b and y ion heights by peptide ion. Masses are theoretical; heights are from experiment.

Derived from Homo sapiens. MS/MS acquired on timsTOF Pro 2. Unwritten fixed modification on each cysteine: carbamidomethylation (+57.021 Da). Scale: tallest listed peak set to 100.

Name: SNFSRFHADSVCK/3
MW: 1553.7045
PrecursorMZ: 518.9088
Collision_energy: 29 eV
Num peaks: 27
307.143 46 y2
340.158 28 y6²⁺
349.151 24 b3
406.212 64 y3
408.687 38 y7²⁺
438.709 40 b7²⁺
474.228 38 b8²⁺
493.244 38 y4
531.741 56 b9²⁺
560.272 33 y9²⁺
575.257 53 b10²⁺
592.284 27 b5
603.788 30 y10²⁺
608.271 28 y5
624.791 23 b11²⁺
677.322 100 y11²⁺
679.308 27 y6
704.807 31 b12²⁺
734.344 46 y12²⁺
739.352 46 b6
816.367 30 y7
876.411 6 b7
947.448 41 b8
963.435 30 y8
1062.475 15 b9
1149.507 22 b10
1248.576 22 b11

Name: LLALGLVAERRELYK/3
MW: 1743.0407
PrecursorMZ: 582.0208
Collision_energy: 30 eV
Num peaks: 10
227.175 24 b2
298.213 16 b3
411.297 20 b4
552.303 34 y4
582.330 24 y9²⁺
667.383 59 y11²⁺
723.925 100 y12²⁺
759.444 28 y13²⁺
815.986 24 y14²⁺
864.505 15 y6

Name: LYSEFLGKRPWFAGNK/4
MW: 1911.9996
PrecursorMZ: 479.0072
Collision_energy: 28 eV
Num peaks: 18
318.177 56 y3
389.214 49 y4
552.309 62 y9²⁺
580.820 100 y10²⁺
637.362 65 y11²⁺
640.298 77 b5
710.896 49 y12²⁺
753.382 80 b6
775.417 90 y13²⁺
818.933 73 y14²⁺
819.415 18 y7
900.465 35 y15²⁺
975.516 79 y8
1094.599 57 b9
1160.632 40 y10
1273.716 40 y11
1377.731 38 b11
1420.785 16 y12

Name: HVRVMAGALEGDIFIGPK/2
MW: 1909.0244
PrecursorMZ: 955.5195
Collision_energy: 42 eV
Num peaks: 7
301.187 100 y3
414.271 96 y4
623.345 97 b5
674.424 95 y6
846.472 61 y8
1349.699 76 b13
1496.768 27 b14

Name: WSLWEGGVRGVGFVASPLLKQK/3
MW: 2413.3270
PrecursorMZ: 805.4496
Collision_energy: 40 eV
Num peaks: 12
274.119 80 b2
275.171 67 y2
516.350 26 y4
573.282 45 b4
702.325 37 b5
726.487 55 y6
813.519 42 y7
884.556 15 y8
921.533 84 y18²⁺
1014.573 100 y19²⁺
1071.115 48 y20²⁺
1114.631 34 y21²⁺

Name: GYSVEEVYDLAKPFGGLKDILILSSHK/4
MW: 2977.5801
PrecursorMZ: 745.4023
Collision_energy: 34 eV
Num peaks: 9
284.172 93 y2
571.320 96 y5
665.278 64 b6
812.975 99 y15²⁺
856.912 33 b16²⁺
877.022 67 y16²⁺
912.541 77 y17²⁺
1091.557 83 b20²⁺
1108.128 100 y20²⁺

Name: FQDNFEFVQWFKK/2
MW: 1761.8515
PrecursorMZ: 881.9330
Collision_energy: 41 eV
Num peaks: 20
275.208 35 y2
276.134 75 b2
391.161 88 b3
422.276 27 y3
505.204 39 b4
608.355 76 y4
652.273 100 b5
736.414 87 y5
781.315 15 b6
835.482 9 y6
928.384 39 b7
982.551 63 y7
1027.452 22 b8
1111.594 79 y8
1155.510 24 b9
1258.662 39 y9
1341.590 7 b10
1372.705 3 y10
1487.732 30 y11
1488.658 24 b11

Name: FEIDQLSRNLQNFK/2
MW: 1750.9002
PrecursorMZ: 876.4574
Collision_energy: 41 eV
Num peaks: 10
390.202 41 b3
408.224 50 y3
536.283 73 y4
633.288 68 b5
649.367 100 y5
1006.543 62 y8
1216.632 43 b10
1247.686 32 y10
1344.691 37 b11
1458.734 64 b12

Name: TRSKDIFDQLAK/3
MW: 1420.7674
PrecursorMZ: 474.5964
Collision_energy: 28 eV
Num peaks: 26
258.156 23 b2
294.659 23 b5²⁺
331.234 22 y3
345.188 5 b3
351.201 45 b6²⁺
361.198 40 y6²⁺
424.735 18 b7²⁺
459.293 14 y4
473.283 49 b4
475.253 36 y8²⁺
482.248 24 b8²⁺
539.301 25 y9²⁺
546.278 43 b9²⁺
574.320 65 y5
582.817 22 y10²⁺
588.310 100 b5
602.820 20 b10²⁺
638.338 22 b11²⁺
701.394 32 b6
721.388 82 y6
834.472 32 y7
848.462 12 b7
949.499 12 y8
963.489 40 b8
1091.548 9 b9
1204.632 11 b10

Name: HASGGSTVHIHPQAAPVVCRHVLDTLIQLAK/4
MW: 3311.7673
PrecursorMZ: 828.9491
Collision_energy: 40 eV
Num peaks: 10
331.234 46 y3
542.768 54 b11²⁺
726.361 100 b15²⁺
786.508 51 y7
834.385 49 b9
931.538 66 y16²⁺
947.469 39 b10
1066.604 28 y19²⁺
1115.130 60 y20²⁺
1240.202 38 y22²⁺

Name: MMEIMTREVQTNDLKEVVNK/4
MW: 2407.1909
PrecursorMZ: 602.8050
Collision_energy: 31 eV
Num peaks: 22
263.088 64 b2
360.224 95 y3
415.261 88 y7²⁺
459.293 54 y4
472.774 22 y8²⁺
580.320 72 y10²⁺
588.335 100 y5
625.291 30 b10²⁺
644.349 39 y11²⁺
693.883 99 y12²⁺
716.430 60 y6
758.404 44 y13²⁺
829.514 49 y7
836.455 64 y14²⁺
886.979 68 y15²⁺
944.541 32 y8
952.499 54 y16²⁺
1009.041 86 y17²⁺
1058.584 49 y9
1073.562 48 y18²⁺
1121.515 29 b9
1159.632 60 y10

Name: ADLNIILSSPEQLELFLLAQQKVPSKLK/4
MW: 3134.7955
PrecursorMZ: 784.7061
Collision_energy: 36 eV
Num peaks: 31
260.197 22 y2
300.155 22 b3
414.198 38 b4
527.282 100 b5
563.851 30 y10²⁺
572.377 40 y5
620.393 17 y11²⁺
640.366 14 b6
671.445 13 y6
676.935 25 y12²⁺
750.469 26 y13²⁺
753.451 38 b7
799.540 6 y7
807.011 22 y14²⁺
840.483 19 b8
871.532 23 y15²⁺
927.515 16 b9
928.074 22 y16²⁺
992.104 19 y17²⁺
1055.657 21 y9
1056.625 24 y18²⁺
1105.151 40 y19²⁺
1126.694 17 y10
1148.667 10 y20²⁺
1153.610 13 b11
1192.183 11 y21²⁺
1239.778 17 y11
1248.725 11 y22²⁺
1352.862 12 y12
1523.795 7 b14
1636.879 9 b15